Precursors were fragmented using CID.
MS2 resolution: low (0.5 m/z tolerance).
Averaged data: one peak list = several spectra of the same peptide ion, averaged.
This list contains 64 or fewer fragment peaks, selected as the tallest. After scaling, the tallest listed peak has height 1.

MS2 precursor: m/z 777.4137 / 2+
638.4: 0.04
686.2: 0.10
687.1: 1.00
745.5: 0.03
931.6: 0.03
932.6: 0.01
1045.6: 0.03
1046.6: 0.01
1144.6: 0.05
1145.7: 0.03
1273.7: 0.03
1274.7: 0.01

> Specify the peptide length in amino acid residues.
Residue count: 10.

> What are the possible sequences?
(+144.10)-K(+144.10)AEQWNVEVY
Conf.: confident, 99%

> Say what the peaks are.
b4 at 745.5, b5 at 931.6, b6 at 1045.6, b7 at 1144.6, b8 at 1273.7, b9++ at 687.1, b5 13C at 932.6, b6 13C at 1046.6, b7 13C at 1145.7, b8 13C at 1274.7

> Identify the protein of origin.
Ferredoxin--NADP reductase, leaf isozyme 2, chloroplastic (LFNR2, Q8W493), residues 360 to 369.

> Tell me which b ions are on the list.
b4, b5, b6, b7, b8 and b9.

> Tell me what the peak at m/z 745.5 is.
m/z 745.5 is identified as b4, representing the first 4 residues (KAEQ), charge 1+.